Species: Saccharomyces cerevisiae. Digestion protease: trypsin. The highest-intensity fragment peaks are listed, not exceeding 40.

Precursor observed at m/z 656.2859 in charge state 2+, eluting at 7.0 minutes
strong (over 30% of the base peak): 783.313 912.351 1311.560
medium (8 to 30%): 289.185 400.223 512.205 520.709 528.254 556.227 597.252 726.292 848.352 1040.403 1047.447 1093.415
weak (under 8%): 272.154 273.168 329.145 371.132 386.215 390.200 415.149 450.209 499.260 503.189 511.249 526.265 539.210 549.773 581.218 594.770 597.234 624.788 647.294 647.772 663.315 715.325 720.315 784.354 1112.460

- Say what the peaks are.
  450.209 (y3), 597.252 (y4), 726.292 (y5), 783.313 (y6), 912.351 (y7), 1040.403 (y8), 520.709 (y8++), 556.227 (y9++), 400.223 (b4), 715.325 (b7), 386.215 (y3-CH4SO), 848.352 (y7-CH4SO), 512.205 (y8-NH3++), 1047.447 (y9-CH4SO), 511.249 (b5-H2O), 647.772 (parent-NH3++), 1311.560 (parent), 329.145 (AQE internal)

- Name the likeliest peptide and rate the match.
  SIAQEGEM(ox)QM(ox)R
Estimated probability: 99%
Alternative assignments: -

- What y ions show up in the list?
  y3, y4, y5, y6, y7, y8 and y9.

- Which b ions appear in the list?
  b4 and b7.

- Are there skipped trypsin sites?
  No missed sites.

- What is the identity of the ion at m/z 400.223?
  m/z 400.223 is identified as b4, representing the first 4 residues (SIAQ), charge 1+.